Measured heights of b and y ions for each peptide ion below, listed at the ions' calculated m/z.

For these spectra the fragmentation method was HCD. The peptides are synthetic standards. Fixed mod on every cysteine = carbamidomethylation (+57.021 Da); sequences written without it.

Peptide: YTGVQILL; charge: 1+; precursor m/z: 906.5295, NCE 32
132.102:2% y1
245.186:17% y2
265.118:52% b2
322.140:54% b3
358.270:3% y3
421.208:71% b4
486.329:10% y4
549.267:100% b5
662.351:67% b6
775.435:14% b7

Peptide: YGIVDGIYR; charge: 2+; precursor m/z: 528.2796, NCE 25
175.119:5% y1
221.092:44% b2
334.176:60% b3
338.182:9% y2
361.695:2% y6²⁺
418.237:12% y7²⁺
433.245:9% b4
451.266:3% y3
508.288:38% y4
548.271:6% b5
605.293:1% b6
623.315:85% y5
722.383:100% y6
835.467:16% y7
892.489:28% y8

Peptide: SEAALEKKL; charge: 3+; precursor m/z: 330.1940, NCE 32
132.102:20% y1
217.082:43% b2
260.197:100% y2
288.119:22% b3
315.713:32% y5²⁺
351.231:26% y6²⁺
359.156:3% b4
386.750:11% y7²⁺
388.292:59% y3
517.334:61% y4
630.419:34% y5
701.456:16% y6

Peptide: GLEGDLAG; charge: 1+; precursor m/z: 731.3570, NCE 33
147.076:12% y2
171.113:95% b2
260.160:15% y3
300.155:73% b3
357.177:51% b4
472.204:100% b5
585.288:39% b6
656.325:21% b7

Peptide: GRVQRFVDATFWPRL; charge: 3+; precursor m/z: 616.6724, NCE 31
132.102:17% y1
299.183:6% b5²⁺
385.256:11% y3
479.764:100% b8²⁺
515.283:6% b9²⁺
571.335:6% y4
639.341:11% b11²⁺
718.404:17% y5
732.381:17% b12²⁺
817.944:6% y13²⁺
819.451:11% y6
890.488:33% y7
1005.515:6% y8

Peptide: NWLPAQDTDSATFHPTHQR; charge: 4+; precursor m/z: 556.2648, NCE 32
175.119:9% y1
301.130:40% b2
303.178:5% y2
319.672:8% y5²⁺
388.202:14% y6²⁺
414.214:57% b3
440.236:7% y3
461.736:6% y7²⁺
511.266:13% b4
512.260:21% y8²⁺
541.284:5% y4
547.778:21% y9²⁺
582.303:15% b5
591.294:43% y10²⁺
603.615:12% y16³⁺
638.337:100% y5
641.310:5% y17³⁺
648.808:41% y11²⁺
699.331:22% y12²⁺
710.362:3% b6
756.845:23% y13²⁺
775.396:22% y6
820.874:6% y14²⁺
825.389:2% b7
856.393:6% y15²⁺
904.919:1% y16²⁺
922.464:8% y7
1023.512:6% y8

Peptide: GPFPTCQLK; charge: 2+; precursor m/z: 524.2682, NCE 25
147.113:2% y1
155.081:39% b2
302.150:24% b3
373.697:15% y6²⁺
447.231:15% y7²⁺
495.758:4% y8²⁺
548.286:2% y4
649.334:5% y5
746.387:100% y6
893.455:19% y7
901.424:1% b8

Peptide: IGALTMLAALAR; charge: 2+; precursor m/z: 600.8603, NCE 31
171.113:31% b2
175.119:6% y1
242.150:72% b3
246.156:7% y2
355.234:8% b4
359.240:7% y3
430.277:19% y4
501.314:44% y5
587.322:6% b6
614.398:50% y6
700.406:2% b7
745.439:55% y7
846.487:100% y8
959.571:21% y9
1030.608:8% y10
1087.629:24% y11

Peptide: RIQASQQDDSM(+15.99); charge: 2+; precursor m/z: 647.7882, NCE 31
166.053:100% y1
253.085:82% y2
270.192:13% b2
342.693:2% b6²⁺
368.112:12% y3
398.251:38% b3
406.722:3% b7²⁺
464.236:2% b8²⁺
469.288:39% b4
483.139:11% y4
521.749:2% b9²⁺
556.320:30% b5
565.265:5% b10²⁺
611.198:13% y5
684.379:54% b6
739.256:4% y6
812.437:49% b7
826.288:5% y7
897.325:4% y8
927.464:43% b8
1042.491:80% b9
1129.523:47% b10